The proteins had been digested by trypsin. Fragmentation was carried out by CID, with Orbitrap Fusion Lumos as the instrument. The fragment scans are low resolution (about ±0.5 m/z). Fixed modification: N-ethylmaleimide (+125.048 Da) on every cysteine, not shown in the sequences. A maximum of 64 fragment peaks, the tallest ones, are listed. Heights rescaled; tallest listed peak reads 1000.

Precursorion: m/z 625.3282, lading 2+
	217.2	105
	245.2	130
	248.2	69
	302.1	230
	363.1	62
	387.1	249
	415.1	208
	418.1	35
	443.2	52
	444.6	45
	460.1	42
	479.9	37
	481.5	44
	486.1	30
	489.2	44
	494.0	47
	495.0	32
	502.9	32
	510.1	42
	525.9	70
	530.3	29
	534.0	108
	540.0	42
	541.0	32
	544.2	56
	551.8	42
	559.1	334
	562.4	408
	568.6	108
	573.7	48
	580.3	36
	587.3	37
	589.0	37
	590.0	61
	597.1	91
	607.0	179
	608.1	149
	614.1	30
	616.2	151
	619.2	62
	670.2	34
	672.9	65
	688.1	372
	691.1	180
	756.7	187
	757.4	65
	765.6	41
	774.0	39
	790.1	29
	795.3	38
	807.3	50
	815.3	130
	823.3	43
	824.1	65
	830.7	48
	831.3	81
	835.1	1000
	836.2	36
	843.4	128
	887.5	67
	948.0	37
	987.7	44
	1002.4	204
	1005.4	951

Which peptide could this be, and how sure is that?
LMGLFEPVDTK
Confidence in the match: 99%

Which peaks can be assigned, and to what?
217.2,a2
245.2,b2
248.2,y2
302.1,b3
363.1,y3
387.1,a4
415.1,b4
544.2,b5-H2O
559.1,y5
562.4,b5
568.6,y10^2
616.2,prec-H2O^2
670.2,y6-H2O
688.1,y6
691.1,b6
835.1,y7
836.2,y7 isotope
887.5,b8
1002.4,b9
1005.4,y9

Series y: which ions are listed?
y2, y3, y5, y6, y7, y9 and y10.